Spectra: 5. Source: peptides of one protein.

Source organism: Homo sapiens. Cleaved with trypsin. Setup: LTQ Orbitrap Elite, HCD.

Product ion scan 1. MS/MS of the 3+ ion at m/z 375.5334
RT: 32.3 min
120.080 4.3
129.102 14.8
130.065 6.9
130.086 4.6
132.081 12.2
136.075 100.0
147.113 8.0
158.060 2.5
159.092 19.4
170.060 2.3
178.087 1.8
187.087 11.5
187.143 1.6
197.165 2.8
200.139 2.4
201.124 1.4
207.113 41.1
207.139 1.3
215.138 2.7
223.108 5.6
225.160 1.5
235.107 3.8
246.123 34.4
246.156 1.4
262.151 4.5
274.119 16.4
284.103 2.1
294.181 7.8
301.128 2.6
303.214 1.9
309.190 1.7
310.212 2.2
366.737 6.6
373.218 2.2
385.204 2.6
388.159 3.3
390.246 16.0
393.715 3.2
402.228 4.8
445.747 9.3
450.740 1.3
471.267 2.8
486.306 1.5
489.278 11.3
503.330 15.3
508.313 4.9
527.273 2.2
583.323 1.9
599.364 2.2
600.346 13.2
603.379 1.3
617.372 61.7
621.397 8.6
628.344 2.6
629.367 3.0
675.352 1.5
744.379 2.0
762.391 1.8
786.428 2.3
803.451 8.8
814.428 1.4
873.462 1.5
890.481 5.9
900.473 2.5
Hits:
1. AYSWNISRK, secure
Interpreted peaks: 136.08 (imm(Y)), 617.37 (y5+), 207.11 (a2+), 246.12 (internal-SW-CO), 159.09 (imm(W)), 274.12 (internal-SW), 390.25 (y3+), 503.33 (y4+), 129.10 (y1-H2O+), 600.35 (y5-NH3+), 445.75 (y7++), 803.45 (y6+), 147.11 (y1+), 890.48 (y7+), 402.23 (y6++), 130.09 (y1-NH3+), 235.11 (b2+), 388.16 (internal-SWN), 393.72 (y6-NH3++), 471.27 (internal-NISR), 301.13 (internal-WN), 786.43 (y6-NH3+), 373.22 (y3-NH3+), 599.36 (y5-H2O+), 527.27 (y8++), 303.21 (y2+), 309.19 (y5++), 486.31 (y4-NH3+), 873.46 (y7-NH3+), 201.12 (internal-IS)

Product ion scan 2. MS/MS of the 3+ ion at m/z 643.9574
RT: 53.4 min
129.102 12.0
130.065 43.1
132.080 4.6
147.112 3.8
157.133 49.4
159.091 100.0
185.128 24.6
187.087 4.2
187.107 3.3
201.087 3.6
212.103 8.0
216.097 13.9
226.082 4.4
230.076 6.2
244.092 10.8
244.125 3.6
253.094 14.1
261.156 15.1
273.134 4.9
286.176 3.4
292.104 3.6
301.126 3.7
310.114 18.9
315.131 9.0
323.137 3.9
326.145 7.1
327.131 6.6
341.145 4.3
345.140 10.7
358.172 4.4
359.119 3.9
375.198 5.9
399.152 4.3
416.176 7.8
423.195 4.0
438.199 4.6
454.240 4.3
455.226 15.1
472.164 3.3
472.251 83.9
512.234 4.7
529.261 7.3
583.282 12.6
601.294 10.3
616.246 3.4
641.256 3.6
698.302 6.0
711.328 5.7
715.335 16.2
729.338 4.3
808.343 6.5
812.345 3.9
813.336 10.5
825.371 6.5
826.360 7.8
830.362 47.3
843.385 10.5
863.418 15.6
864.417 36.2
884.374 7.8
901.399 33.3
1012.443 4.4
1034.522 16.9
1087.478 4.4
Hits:
1. ALTNEAENWADNEPNNK, secure
Interpreted peaks: 159.09 (imm(W)), 472.25 (y4+), 157.13 (a2+), 830.36 (y7+), 901.40 (y8+), 185.13 (b2+), 715.34 (y6+), 261.16 (y2+), 455.23 (y4-NH3+), 216.10 (internal-TN), 129.10 (y1-H2O+), 244.09 (internal-NE), 345.14 (internal-TNE), 813.34 (y7-NH3+), 843.39 (b8+), 601.29 (y5+), 315.13 (internal-NEA), 212.10 (internal-PN), 416.18 (internal-TNEA), 826.36 (b8-NH3+), 884.37 (y8-NH3+), 529.26 (b5+), 326.15 (internal-PNN), 327.13 (internal-TNE-H2O), 825.37 (b8-H2O+), 230.08 (internal-DN), 375.20 (y3+), 711.33 (b7-H2O+), 512.23 (b5-NH3+), 1087.48 (y9+), 358.17 (y6++), 226.08 (internal-NE-H2O), 1012.44 (b9-NH3+), 341.15 (internal-NEP), 729.34 (b7+), 454.24 (y4-H2O+), 359.12 (internal-DNE), 812.35 (y7-H2O+), 323.14 (internal-NEP-H2O), 147.11 (y1+), 201.09 (internal-EA), 286.18 (b3+)

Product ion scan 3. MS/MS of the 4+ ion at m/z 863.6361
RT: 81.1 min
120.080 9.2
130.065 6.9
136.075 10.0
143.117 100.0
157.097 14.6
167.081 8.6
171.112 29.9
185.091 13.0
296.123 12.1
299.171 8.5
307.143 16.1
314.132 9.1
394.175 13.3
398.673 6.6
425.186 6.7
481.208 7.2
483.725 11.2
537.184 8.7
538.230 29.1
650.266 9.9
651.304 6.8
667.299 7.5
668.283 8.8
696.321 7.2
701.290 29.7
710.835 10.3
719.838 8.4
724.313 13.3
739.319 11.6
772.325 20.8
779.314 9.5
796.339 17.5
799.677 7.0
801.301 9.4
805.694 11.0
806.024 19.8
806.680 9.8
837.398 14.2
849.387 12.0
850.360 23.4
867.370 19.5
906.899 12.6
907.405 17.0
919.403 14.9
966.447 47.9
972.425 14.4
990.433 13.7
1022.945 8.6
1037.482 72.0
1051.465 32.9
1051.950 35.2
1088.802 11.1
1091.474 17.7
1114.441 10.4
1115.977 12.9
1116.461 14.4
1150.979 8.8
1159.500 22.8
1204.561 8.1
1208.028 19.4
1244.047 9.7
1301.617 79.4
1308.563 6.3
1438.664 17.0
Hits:
1. AVQC[+57.0215]QHLEAPSEGTMDC[+57.0215]VHPLTAFAYGSSC[+57.0215]K, secure
Interpreted peaks: 143.12 (a2+), 1301.62 (y12+), 1037.48 (b9+), 966.45 (b8+), 1051.47 (y19++), 171.11 (b2+), 701.29 (y6+), 538.23 (y5+), 1159.50 (y21++), 772.33 (y7+), 806.02 (y22+++ isotope), 1208.03 (y22++), 1091.47 (y10+), 907.41 (y16++ isotope), 1438.66 (y13+), 307.14 (y2+), 919.40 (y8+), 157.10 (internal-PS-CO), 972.43 (y17++), 837.40 (b7+), 990.43 (y9+), 394.18 (y3+), 724.31 (b6+), 185.09 (internal-PS), 1115.98 (y20++), 906.90 (y16++), 296.12 (internal-PSE-H2O), 849.39 (y15++), 483.73 (b8++), 805.69 (y22+++), 710.84 (y13-H2O++), 136.08 (imm(Y)), 120.08 (imm(F)), 314.13 (internal-PSE), 1150.98 (y21-NH3++), 167.08 (internal-PS-H2O), 1022.95 (y18++), 299.17 (b3+), 719.84 (y13++), 1204.56 (y11+), 667.30 (b12-NH3++), 696.32 (a6+), 481.21 (y4+), 651.30 (y12++)

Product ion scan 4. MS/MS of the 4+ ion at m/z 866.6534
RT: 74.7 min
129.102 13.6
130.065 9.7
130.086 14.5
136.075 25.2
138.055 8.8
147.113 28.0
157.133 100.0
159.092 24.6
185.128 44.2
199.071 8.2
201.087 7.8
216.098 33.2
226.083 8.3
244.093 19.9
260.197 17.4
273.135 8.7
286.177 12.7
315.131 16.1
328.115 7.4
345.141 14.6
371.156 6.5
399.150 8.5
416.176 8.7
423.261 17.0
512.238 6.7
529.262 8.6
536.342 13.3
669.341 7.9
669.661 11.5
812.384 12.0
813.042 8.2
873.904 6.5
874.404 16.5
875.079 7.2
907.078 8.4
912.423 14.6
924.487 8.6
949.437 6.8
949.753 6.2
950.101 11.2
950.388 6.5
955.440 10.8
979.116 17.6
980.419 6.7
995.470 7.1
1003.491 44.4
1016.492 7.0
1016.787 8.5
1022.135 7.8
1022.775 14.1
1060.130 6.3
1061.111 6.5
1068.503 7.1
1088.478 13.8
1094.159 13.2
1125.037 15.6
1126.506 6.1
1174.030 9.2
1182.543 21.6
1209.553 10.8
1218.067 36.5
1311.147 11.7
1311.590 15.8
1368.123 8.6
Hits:
1. ALTNEAENWADNEPNNKRNNEDC[+57.0215]VEIYIK, secure
Interpreted peaks: 157.13 (a2+), 1003.49 (y16++), 185.13 (b2+), 1218.07 (y20++), 216.10 (internal-TN), 147.11 (y1+), 136.08 (imm(Y)), 159.09 (imm(W)), 1182.54 (y19++), 244.09 (internal-NE), 979.12 (y24+++), 260.20 (y2+), 423.26 (y3+), 874.40 (y21+++), 315.13 (internal-NEA), 1125.04 (y18++), 912.42 (y22+++), 345.14 (internal-TNE), 130.09 (y1-NH3+), 129.10 (y1-H2O+), 536.34 (y4+), 286.18 (b3+), 812.38 (y20+++), 955.44 (y23+++), 1209.55 (y20-NH3++), 1174.03 (y19-NH3++), 416.18 (internal-TNEA), 924.49 (y7+), 1368.12 (y22++), 529.26 (b5+), 226.08 (internal-NE-H2O), 669.34 (y16+++), 201.09 (internal-EA), 1022.14 (y25+++), 512.24 (b5-NH3+), 1060.13 (y26+++)

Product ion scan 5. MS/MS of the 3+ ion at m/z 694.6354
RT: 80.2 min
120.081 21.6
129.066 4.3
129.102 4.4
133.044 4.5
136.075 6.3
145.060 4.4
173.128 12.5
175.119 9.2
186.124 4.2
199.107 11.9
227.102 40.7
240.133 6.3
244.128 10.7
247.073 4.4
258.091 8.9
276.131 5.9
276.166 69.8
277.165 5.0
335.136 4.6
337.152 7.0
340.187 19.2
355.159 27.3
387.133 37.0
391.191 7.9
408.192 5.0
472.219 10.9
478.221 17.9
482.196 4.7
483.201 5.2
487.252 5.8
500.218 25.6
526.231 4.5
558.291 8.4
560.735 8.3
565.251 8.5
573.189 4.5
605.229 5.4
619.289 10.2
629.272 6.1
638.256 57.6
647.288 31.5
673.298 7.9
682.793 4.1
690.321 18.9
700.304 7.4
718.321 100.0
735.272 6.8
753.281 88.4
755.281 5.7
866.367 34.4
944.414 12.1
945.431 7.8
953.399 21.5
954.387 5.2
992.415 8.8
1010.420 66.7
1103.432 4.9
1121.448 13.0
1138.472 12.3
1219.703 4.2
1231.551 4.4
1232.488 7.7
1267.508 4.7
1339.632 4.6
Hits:
1. C[+57.0215]PELFAPEQGSLDC[+57.0215]SDTR, secure
Interpreted peaks: 718.32 (b6+), 753.28 (y6+), 276.17 (y2+), 1010.42 (y9+), 638.26 (y5+), 227.10 (internal-PE), 387.13 (b3+), 866.37 (y7+), 647.29 (b5+), 355.16 (internal-PEQ), 500.22 (b4+), 120.08 (imm(F)), 953.40 (y8+), 340.19 (internal-PEL), 478.22 (y4+), 1121.45 (y10-NH3+), 1138.47 (y10+), 944.41 (b8+), 199.11 (internal-PE-CO), 472.22 (a4+), 619.29 (a5+), 175.12 (y1+), 258.09 (b2+), 992.42 (y9-H2O+), 558.29 (internal-PELFA), 560.74 (y10-H2O++), 391.19 (y3+), 700.30 (b6-H2O+), 337.15 (internal-PEQ-H2O), 735.27 (y6-H2O+), 629.27 (b5-H2O+), 487.25 (internal-PELF), 1267.51 (y11+), 133.04 (a1+), 145.06 (internal-GS), 682.79 (y12++)

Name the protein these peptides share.
P-selectin (SELP, P16109).

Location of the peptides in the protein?
AYSWNISRK (50-58), ALTNEAENWADNEPNNK (109-125), ALTNEAENWADNEPNNKRNNEDCVEIYIK (109-137), AVQCQHLEAPSEGTMDCVHPLTAFAYGSSCK (321-351), CPELFAPEQGSLDCSDTR (572-589).

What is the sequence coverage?
covered=87; length=830 residues; coverage=10%